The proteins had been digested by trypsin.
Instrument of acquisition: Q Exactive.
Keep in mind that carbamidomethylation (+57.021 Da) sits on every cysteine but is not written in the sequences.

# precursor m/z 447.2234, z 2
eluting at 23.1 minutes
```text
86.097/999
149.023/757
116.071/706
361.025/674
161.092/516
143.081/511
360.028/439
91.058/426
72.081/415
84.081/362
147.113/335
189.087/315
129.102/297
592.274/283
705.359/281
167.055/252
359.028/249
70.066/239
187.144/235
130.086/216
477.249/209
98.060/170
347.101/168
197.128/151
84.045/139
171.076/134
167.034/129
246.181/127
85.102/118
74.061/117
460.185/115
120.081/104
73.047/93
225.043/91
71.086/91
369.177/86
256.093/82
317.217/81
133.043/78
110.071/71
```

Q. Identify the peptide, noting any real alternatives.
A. STLDCAVK
Assignment confidence: confident
Runners-up: n/a

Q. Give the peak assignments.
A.
L/I immonium 86.097
a2 161.092
V immonium 72.081
K-NH3 immonium 84.081
y1 147.113
b2 189.087
y1-H2O 129.102
y5 592.274
y6 705.359
y1-NH3 130.086
y4 477.249
int(DCA) 347.101
b2-H2O 171.076
y2 246.181
T immonium 74.061
int(LDCA) 460.185
y3 317.217
C(cam) immonium 133.043

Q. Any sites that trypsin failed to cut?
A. No.

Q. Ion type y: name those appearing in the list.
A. y1, y2, y3, y4, y5 and y6.